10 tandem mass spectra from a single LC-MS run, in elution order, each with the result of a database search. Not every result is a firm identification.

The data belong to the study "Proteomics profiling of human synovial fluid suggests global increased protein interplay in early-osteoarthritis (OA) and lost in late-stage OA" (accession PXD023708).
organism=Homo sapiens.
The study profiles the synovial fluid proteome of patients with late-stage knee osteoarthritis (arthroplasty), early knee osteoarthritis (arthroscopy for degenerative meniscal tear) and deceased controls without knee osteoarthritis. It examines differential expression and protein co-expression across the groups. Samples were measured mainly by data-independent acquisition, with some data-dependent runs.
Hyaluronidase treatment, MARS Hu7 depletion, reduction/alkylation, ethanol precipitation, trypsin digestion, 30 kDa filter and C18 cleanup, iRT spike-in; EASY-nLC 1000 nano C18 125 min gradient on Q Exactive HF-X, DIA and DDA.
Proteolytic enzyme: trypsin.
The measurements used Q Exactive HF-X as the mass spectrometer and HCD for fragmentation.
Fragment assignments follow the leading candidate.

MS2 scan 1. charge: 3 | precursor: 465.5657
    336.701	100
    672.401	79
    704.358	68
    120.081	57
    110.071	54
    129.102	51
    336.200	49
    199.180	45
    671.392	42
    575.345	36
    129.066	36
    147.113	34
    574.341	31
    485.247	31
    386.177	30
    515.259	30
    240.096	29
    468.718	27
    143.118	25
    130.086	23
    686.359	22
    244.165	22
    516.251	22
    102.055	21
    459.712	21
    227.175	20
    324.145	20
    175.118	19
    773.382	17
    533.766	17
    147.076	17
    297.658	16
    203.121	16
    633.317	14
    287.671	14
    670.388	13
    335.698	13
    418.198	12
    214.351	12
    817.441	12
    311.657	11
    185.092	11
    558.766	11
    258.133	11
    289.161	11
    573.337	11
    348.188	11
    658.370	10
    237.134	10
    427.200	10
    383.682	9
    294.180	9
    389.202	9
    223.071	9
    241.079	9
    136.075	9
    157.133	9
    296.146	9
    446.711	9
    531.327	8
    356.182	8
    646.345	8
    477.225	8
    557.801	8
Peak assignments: y1 at 147.113, y2 at 294.180, y6 at 686.359, y7 at 773.382, b3 at 386.177, b4 at 485.247, b5(2+) at 311.657, b7(2+) at 383.682, b8(2+) at 427.200, y1-H2O at 129.102, y1-NH3 at 130.086, b8-H2O(2+) at 418.198, b9-H2O(2+) at 468.718, imm(H) at 110.071, imm(F) at 120.081
Proposed peptides:
1) N[Deamidated]RNVHSGSTFFK [toss-up, 50%]
2) NRN[Deamidated]VHSGSTFFK [toss-up, 45%]
The site of the modification is ambiguous.
Measured neutral mass: 1393.675 Da

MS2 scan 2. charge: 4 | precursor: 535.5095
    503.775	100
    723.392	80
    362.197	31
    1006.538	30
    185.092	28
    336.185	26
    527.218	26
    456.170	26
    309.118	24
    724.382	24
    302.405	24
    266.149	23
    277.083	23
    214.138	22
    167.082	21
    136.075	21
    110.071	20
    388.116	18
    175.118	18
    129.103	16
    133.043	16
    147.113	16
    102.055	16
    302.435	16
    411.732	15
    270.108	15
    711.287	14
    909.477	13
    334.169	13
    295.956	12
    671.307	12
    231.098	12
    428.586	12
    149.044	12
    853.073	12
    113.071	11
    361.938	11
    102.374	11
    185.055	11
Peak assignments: y1 at 147.113, y6 at 723.392, y6(2+) at 362.197, y7(2+) at 411.732, y8 at 909.477, y9 at 1006.538, y9(2+) at 503.775, y9(3+) at 336.185, y1-H2O at 129.103, b4-H2O at 456.170, a1 at 102.055, int PS-H2O at 167.082, int PS at 185.092, int TE at 231.098, imm(H) at 110.071, imm(C(cam)) at 133.043
Proposed peptides:
1) ESQELC[Carbamidomethyl]GTEVPSVPEHGRK [very likely, 90%]
PTMs: carbamidomethylation on C6
Intensity explained: 55%
Measured neutral mass: 2138.009 Da

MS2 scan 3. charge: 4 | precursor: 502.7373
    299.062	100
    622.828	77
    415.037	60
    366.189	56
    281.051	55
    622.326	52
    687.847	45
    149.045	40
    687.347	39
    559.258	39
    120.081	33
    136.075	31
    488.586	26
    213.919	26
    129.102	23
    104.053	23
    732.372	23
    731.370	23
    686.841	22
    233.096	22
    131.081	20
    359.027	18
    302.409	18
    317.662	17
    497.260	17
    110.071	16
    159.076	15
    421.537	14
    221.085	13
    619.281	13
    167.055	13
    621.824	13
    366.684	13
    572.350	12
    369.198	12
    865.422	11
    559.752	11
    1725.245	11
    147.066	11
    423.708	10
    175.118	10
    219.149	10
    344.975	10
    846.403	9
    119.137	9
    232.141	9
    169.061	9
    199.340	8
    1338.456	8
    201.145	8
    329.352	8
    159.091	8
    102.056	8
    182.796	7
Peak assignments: y1 at 175.118, y2 at 232.141, y3 at 369.198, y4 at 497.260, y5(2+) at 317.662, y6 at 731.370, y6(2+) at 366.189, y7 at 846.403, y7(2+) at 423.708, y10(2+) at 559.258, b2 at 159.076, a2 at 131.081, imm(H) at 110.071, imm(F) at 120.081
Proposed peptides:
1) GTFVDAAASAGVDDPHQHGR [very likely, 90%]
PTMs: none
Intensity explained: 24%
Measured neutral mass: 2006.920 Da

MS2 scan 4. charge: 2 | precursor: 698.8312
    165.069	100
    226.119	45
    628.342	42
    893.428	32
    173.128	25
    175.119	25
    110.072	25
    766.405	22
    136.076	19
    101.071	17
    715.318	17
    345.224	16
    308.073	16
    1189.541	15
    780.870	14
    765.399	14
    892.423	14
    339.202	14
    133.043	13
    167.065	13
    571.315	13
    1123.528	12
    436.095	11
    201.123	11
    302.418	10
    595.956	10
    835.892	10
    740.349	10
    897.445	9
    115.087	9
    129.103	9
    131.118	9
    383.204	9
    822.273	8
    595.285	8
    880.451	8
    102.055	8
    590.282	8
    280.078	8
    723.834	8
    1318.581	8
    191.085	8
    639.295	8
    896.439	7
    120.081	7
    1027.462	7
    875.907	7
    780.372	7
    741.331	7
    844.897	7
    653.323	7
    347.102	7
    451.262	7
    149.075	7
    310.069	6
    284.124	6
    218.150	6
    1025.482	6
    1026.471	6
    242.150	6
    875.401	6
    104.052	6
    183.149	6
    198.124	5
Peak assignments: y1 at 175.119, y3 at 451.262, y5 at 653.323, y6 at 766.405, y7 at 880.451, y9 at 1123.528, imm(Q) at 101.071, imm(C(cam)) at 133.043, imm(Y) at 136.076
Proposed peptides:
1) IC[Carbamidomethyl]DQNLSDLYR [very likely, 90%]
PTMs: carbamidomethylation on C2
Intensity explained: 16%
Measured neutral mass: 1395.648 Da

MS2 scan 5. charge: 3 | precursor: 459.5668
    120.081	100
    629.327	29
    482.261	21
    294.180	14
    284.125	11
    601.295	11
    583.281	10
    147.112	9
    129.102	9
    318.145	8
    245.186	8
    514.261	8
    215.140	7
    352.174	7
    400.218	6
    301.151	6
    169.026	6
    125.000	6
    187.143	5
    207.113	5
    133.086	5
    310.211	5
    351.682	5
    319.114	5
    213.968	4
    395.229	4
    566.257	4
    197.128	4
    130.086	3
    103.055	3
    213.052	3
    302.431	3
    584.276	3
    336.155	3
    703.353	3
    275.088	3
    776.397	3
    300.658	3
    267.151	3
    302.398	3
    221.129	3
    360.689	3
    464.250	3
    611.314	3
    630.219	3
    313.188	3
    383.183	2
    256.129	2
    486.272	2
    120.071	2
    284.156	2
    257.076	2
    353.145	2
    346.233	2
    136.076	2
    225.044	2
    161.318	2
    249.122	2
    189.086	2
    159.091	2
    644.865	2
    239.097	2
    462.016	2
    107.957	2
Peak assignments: y1 at 147.112, y2 at 294.180, y3 at 395.229, y4 at 482.261, y5 at 629.327, y6 at 776.397, b2 at 301.151, b3 at 400.218, b4 at 514.261, b5 at 601.295, y1-H2O at 129.102, y1-NH3 at 130.086, y4-H2O at 464.250, y5-H2O at 611.314, b2-NH3 at 284.125, b4-NH3(2+) at 249.122, b5-H2O at 583.281, int ST at 189.086, int FST-H2O at 318.145, int FST at 336.155, imm(F) at 120.081
Proposed peptides:
1) DK[Carbamidomethyl]VNSFFSTFK [toss-up, 55%]
2) [Carbamidomethyl]-DKVNSFFSTFK [long shot, 15%]
The site of the modification is ambiguous.
Measured neutral mass: 1375.679 Da

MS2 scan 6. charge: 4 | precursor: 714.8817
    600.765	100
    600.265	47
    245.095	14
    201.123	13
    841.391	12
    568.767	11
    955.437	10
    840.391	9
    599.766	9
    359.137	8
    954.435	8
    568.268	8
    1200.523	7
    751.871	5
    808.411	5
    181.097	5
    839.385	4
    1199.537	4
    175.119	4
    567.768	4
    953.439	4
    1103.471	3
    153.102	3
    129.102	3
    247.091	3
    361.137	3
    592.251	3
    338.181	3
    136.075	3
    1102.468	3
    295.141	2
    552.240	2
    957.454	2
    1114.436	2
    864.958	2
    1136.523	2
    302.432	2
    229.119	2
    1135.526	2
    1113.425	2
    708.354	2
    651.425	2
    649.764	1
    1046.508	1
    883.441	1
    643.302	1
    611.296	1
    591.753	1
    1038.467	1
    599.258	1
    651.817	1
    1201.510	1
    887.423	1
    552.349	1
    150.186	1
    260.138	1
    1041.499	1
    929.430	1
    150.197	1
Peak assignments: y1 at 175.119, y7 at 883.441, y8 at 1046.508, y10(2+) at 651.817, y11(2+) at 708.354, y12(2+) at 751.871, y13(2+) at 808.411, y14(2+) at 864.958, b6 at 552.349, b7 at 651.425, y10-NH3(2+) at 643.302, b2-H2O at 153.102, imm(Y) at 136.075
Proposed peptides:
1) GLKPGVVYEGQLISIQQYGH[Carbamidomethyl]QEVTR [long shot, 30%]
2) GLKPGVVYEGQLISIQQYGHQE[Carbamidomethyl]VTR [long shot, 5%]
The site of the modification is ambiguous.
Measured neutral mass: 2855.498 Da

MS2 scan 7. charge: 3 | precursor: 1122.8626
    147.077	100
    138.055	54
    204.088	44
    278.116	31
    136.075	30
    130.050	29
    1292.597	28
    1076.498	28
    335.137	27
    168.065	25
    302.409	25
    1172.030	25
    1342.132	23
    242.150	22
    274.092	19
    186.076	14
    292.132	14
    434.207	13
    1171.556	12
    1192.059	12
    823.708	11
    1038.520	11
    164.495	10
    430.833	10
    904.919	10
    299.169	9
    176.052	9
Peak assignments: y1 at 147.077, y2 at 278.116, y3 at 335.137, y4 at 434.207, b3 at 242.150, b24(2+) at 1292.597, b25(2+) at 1342.132, y1-NH3 at 130.050, imm(Y) at 136.075
Proposed peptides:
1) AAVYQPQPHPQPPPYGHC[Carbamidomethyl]VTDSGVVYSVGMQ [toss-up, 60%]
Measured neutral mass: 3365.566 Da

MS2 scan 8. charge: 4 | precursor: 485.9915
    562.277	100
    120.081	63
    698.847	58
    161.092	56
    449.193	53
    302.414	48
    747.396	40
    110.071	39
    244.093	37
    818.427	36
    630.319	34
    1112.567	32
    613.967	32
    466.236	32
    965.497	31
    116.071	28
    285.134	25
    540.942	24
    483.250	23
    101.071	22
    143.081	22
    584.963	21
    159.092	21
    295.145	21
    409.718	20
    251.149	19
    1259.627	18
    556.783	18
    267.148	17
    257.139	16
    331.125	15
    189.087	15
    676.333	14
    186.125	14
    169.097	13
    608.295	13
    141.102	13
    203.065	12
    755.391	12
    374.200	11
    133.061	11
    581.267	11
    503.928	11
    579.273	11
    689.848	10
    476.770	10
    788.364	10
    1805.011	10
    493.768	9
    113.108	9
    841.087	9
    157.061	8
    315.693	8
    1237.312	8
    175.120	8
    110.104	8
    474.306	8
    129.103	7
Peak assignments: y1 at 175.120, y3 at 449.193, y4 at 562.277, y5 at 747.396, y5(2+) at 374.200, y6 at 818.427, y6(2+) at 409.718, y7 at 965.497, y7(2+) at 483.250, y8 at 1112.567, y8(2+) at 556.783, y9 at 1259.627, y9(2+) at 630.319, y10(2+) at 698.847, y10(3+) at 466.236, y11(2+) at 755.391, y11(3+) at 503.928, y13(3+) at 584.963, y14(3+) at 613.967, b2 at 189.087, a2 at 161.092, int SD at 203.065, int DQ at 244.093, int IH at 251.149, int HF-CO at 257.139, int FF-CO at 267.148, int HF at 285.134, int FF at 295.145, int SDQ at 331.125, int HFFF at 579.273, imm(Q) at 101.071, imm(H) at 110.071, imm(F) at 120.081
Proposed peptides:
1) TSDQIHFFFAK[Carbamidomethyl]LNC[Carbamidomethyl]R [very likely, 90%]
PTMs: carbamidomethylation on K11 and carbamidomethylation on C14
Intensity explained: 73%
Measured neutral mass: 1939.937 Da

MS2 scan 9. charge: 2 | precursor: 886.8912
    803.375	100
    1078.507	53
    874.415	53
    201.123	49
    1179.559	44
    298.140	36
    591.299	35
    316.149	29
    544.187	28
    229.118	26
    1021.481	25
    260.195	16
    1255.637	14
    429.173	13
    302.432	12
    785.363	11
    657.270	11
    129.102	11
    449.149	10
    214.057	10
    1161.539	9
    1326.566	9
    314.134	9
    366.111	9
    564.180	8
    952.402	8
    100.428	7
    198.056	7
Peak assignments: y2 at 260.195, y5 at 591.299, y7 at 803.375, y8 at 874.415, y9 at 1021.481, y10 at 1078.507, y11 at 1179.559, y12 at 1326.566, b2 at 229.118, b3 at 316.149, y1-H2O at 129.102, y7-H2O at 785.363, y11-H2O at 1161.539, b3-H2O at 298.140, b4-H2O at 429.173, b9-H2O at 952.402, a2 at 201.123, int PDT at 314.134, int SMM[Oxidation] at 366.111, int PDTDD at 544.187, int PDTDDL at 657.270
Proposed peptides:
1) DISMM[Oxidation]TGFAPDTDDLK [very likely, 95%]
PTMs: oxidation on M5
Intensity explained: 89%
Measured neutral mass: 1771.768 Da

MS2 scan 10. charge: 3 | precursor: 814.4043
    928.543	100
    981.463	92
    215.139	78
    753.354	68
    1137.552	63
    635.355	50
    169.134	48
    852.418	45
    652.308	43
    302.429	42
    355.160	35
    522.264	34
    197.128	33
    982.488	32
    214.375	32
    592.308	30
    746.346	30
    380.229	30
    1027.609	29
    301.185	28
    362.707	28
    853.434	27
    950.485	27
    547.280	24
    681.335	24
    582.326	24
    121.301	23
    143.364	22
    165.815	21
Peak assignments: y5 at 652.308, y6 at 753.354, y7 at 852.418, y8 at 981.463, y10 at 1137.552, y13(2+) at 746.346, b5 at 522.264, b6 at 635.355, b9 at 950.485, int PEQ at 355.160
Proposed peptides:
1) [Delta:H(2)C(2)]-QGPVNLLSDPEQGVEVTGQYER [long shot, 35%]
Measured neutral mass: 2440.191 Da